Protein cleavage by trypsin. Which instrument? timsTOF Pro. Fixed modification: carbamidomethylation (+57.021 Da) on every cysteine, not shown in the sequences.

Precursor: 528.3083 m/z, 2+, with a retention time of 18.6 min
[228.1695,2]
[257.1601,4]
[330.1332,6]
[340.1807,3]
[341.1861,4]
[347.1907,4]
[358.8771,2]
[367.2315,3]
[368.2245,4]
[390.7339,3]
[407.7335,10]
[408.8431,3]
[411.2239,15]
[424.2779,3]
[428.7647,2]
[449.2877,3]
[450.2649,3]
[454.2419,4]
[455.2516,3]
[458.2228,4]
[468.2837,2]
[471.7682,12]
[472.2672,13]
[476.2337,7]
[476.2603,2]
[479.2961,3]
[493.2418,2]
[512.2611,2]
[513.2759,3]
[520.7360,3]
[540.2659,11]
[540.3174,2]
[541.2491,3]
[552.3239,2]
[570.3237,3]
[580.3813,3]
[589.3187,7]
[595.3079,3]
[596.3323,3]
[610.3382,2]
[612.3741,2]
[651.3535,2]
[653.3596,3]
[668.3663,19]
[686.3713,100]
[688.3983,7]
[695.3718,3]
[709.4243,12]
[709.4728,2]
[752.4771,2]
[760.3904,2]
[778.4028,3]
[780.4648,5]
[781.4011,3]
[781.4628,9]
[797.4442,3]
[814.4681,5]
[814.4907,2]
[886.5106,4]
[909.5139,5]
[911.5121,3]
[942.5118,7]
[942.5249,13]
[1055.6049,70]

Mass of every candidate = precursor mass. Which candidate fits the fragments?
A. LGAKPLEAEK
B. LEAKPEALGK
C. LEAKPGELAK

Chosen: A (LGAKPLEAEK). For the b and y ions, the match counts are 14 for A, 5 for B and 5 for C.

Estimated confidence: 99%
Fragment matches: int(GAK) 257.1601 | y3 347.1907 | b8(2+) 390.7339 | y7(2+) 407.7335 | int(PLEA) 411.2239 | b5-H2O 449.2877 | b5-NH3 450.2649 | b9(2+) 455.2516 | y4-H2O 458.2228 | int(KPLE) 468.2837 | y9(2+) 471.7682 | y9(2+)+i 472.2672 | y4 476.2337 | int(PLEAE) 540.2659 | b6 580.3813 | y5 589.3187 | y6-H2O 668.3663 | y6 686.3713 | b7 709.4243 | b8 780.4648 | y7-NH3 797.4442 | y7 814.4681 | b9 909.5139 | y9 942.5249 | prec 1055.6049